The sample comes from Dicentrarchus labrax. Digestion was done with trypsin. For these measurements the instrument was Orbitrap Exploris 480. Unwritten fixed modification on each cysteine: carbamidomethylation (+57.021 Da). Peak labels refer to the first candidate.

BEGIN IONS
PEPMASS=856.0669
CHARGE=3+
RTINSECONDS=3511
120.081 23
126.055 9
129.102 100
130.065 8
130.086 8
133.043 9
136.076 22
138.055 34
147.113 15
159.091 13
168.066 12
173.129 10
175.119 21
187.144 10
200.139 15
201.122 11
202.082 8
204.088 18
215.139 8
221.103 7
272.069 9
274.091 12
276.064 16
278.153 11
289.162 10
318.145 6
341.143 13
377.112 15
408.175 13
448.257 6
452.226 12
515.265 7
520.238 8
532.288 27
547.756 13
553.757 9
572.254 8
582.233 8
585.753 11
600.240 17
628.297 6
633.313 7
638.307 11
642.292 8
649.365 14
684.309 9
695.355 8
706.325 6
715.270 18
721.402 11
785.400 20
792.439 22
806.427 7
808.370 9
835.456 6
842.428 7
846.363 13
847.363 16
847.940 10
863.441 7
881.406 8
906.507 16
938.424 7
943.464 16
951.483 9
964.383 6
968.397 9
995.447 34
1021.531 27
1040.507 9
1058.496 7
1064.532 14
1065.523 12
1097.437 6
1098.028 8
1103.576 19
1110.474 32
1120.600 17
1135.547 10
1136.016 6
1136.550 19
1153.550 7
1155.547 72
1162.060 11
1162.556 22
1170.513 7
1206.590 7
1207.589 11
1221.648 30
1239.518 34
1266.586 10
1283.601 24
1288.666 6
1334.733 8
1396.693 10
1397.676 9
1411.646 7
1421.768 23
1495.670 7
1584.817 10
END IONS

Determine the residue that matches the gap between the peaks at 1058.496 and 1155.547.
Subtraction gives 97.051, which matches the residue mass of proline (P) (97.053).

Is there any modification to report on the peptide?
Yes, specifically oxidation on M8.

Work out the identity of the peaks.
* 175.119 = y1
* 532.288 = y4
* 695.355 = y5
* 842.428 = y6
* 943.464 = y7
* 1058.496 = y8
* 1155.547 = y9
* 1396.693 = y11
* 520.238 = b9²⁺
* 1170.513 = b10
* 585.753 = b10²⁺
* 1283.601 = b11
* 642.292 = b11²⁺
* 1411.646 = b12
* 706.325 = b12²⁺
* 515.265 = y4-NH3
* 633.313 = y10-H2O²⁺
* 1266.586 = b11-NH3
* 341.143 = int. QPD
* 120.081 = F immonium
* 136.076 = Y immonium

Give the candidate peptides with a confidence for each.
RGGKDSQM[Oxidation]YMIQPDTFYPPYR (confidence 95%); else RGGKDSQMYM[Oxidation]IQPDTFYPPYR (confidence 5%)
The doubt is over which residue is modified.